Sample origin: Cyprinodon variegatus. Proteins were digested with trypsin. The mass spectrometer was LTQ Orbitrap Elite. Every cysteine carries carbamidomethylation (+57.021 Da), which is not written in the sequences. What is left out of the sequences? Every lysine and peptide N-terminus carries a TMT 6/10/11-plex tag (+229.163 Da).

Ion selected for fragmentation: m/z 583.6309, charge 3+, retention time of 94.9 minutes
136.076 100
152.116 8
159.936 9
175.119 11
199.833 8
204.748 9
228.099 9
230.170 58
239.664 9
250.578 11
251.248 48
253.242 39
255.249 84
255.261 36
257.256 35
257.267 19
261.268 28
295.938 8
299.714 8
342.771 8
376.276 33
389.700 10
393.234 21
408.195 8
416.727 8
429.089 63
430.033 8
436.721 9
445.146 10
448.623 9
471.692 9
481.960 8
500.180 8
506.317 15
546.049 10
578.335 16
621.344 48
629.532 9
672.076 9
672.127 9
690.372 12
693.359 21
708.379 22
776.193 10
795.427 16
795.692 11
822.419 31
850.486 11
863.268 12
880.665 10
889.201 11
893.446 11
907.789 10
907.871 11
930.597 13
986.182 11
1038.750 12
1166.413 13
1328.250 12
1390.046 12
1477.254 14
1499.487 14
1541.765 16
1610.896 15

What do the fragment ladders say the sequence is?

The precursor m/z of 583.6309 at charge 3+ translates to a neutral mass of 1747.871 Da.

Stepping through the y ions from the C-terminus, beginning from water plus a proton (19.018):
y1 376.276: +357.258 = K(+229.16)
y3 578.335: +202.059 = a gap that may be A + M, or D + S (this step gives no order)
y4 693.359: +115.024 = D
Going from the last y ion to the whole peptide (MH+): 1055.52 = a gap, not read here

Start at 1.007 (a proton) and follow the b series from the N-terminus:
b1 393.234: +392.227 = Y with the terminal +229.16
b2 506.317: +113.083 = L/I
b3 621.344: +115.027 = D
b4 708.379: +87.035 = S
b5 822.419: +114.040 = N

Between the cleavages of b 822.419 and y 693.359, by the precursor mass: 234.11 = a gap that may be A + Y, or F + S, or H + P (this step gives no order)

Reading, N- to C-terminus: YLDSN[gap 234.11]D[gap 202.059]K (unresolved stretches are given as masses). Mass does not tell L from I, so L stands for either.

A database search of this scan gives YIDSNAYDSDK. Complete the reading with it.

The gap of 234.11 is AY, calculated 234.100.
The gap of 202.059 is SD, calculated 202.059.
The peptide's calculated mass is 1747.867 Da.

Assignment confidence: very high
What each peak is: 136.076 is Y immonium, 230.170 is intact tag, 621.344 is b3, 376.276 is y1, 822.419 is b5, 708.379 is b4, 393.234 is b1, 693.359 is y4, 578.335 is y3, 506.317 is b2, 690.372 is b4-H2O